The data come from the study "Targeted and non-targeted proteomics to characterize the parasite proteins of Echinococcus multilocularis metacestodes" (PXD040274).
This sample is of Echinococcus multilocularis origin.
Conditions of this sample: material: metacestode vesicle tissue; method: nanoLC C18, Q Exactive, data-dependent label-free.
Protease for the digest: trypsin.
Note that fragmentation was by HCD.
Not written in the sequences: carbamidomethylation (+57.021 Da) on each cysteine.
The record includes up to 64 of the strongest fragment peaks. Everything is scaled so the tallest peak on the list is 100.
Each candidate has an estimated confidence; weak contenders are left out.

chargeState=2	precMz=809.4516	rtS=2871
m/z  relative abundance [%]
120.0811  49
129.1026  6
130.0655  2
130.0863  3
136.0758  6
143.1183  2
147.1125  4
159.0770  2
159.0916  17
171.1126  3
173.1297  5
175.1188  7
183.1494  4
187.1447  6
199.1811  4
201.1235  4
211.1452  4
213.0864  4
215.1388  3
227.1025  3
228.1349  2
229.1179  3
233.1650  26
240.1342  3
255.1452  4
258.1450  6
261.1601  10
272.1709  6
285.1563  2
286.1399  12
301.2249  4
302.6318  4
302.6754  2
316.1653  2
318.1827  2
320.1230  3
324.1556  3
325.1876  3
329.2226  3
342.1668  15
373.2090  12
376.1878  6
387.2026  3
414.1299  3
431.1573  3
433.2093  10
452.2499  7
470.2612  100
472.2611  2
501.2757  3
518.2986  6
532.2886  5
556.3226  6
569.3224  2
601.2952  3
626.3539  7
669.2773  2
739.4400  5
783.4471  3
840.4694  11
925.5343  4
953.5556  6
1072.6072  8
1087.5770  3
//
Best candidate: FLDGIFSVIGVPPEK
Probability: 99%
Mods: none
Chemical formula: C78H120N16O21
Source protein: histidine--tRNA ligase (EmuJ_001008100, A0A068YCT0)
Position in protein: 213-227
Residues whose order the peaks leave open: F1-L2, S7-V8, G10-V11, P13-E14
Ions assigned: 470.2612 is y(4), 120.0811 is F immonium, 233.1650 is a(2), 286.1399 is internal-LDG, 373.2090 is y(3), 261.1601 is b(2), 433.2093 is b(4), 1072.6072 is y(10), 452.2499 is y(4)-H2O, 626.3539 is y(6), 258.1450 is y(2)-H2O, 376.1878 is b(3), 129.1026 is y(1)-H2O, 739.4400 is y(7), 925.5343 is y(9), 147.1125 is y(1), 201.1235 is internal-LD-CO, 229.1179 is internal-LD, 324.1556 is internal-PPE, 171.1126 is internal-GI, 227.1025 is internal-PE, 130.0863 is y(1)-NH3, 318.1827 is internal-GIF, 143.1183 is internal-GI-CO